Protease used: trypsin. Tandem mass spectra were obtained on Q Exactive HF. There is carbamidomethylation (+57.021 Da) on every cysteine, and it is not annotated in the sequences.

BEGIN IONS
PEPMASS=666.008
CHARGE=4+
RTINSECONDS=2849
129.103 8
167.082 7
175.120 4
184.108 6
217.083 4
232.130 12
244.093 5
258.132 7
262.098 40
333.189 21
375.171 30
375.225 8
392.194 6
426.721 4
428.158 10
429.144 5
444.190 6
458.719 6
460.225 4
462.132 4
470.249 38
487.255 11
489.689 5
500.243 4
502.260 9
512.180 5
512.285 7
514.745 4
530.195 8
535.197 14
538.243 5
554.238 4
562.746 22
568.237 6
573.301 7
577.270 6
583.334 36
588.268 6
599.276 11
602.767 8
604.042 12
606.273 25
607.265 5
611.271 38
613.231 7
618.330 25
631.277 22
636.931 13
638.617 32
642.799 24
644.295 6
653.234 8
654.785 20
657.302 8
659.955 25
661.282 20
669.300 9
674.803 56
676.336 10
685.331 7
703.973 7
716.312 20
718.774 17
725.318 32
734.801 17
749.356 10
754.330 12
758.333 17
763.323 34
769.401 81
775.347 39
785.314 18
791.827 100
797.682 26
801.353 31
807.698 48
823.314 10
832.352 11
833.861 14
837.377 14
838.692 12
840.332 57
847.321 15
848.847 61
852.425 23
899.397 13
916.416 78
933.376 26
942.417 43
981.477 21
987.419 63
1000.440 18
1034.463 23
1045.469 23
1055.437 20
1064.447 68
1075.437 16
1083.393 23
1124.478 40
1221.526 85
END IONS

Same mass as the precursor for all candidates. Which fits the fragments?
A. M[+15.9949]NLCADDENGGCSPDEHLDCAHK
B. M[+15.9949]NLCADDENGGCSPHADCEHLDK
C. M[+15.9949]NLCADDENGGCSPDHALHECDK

Choice B (M[+15.9949]NLCADDENGGCSPHADCEHLDK). b and y ions matched to peaks: 11 for A, 15 for B and 12 for C.

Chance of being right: 99%
Labelled peaks:
791.827,y14 2+
1221.526,y10
987.419,y8
848.847,y15 2+
840.332,y15-NH3 2+
1124.478,y9
611.271,y10 2+
763.323,y13 2+
801.353,y6
375.171,b3
562.746,y9 2+
654.785,y11 2+
734.801,y12 2+
535.197,b4
602.767,y10-NH3 2+
129.103,y1-H2O
375.225,y3
512.285,y4
462.132,internal-CADD
554.238,y9-NH3 2+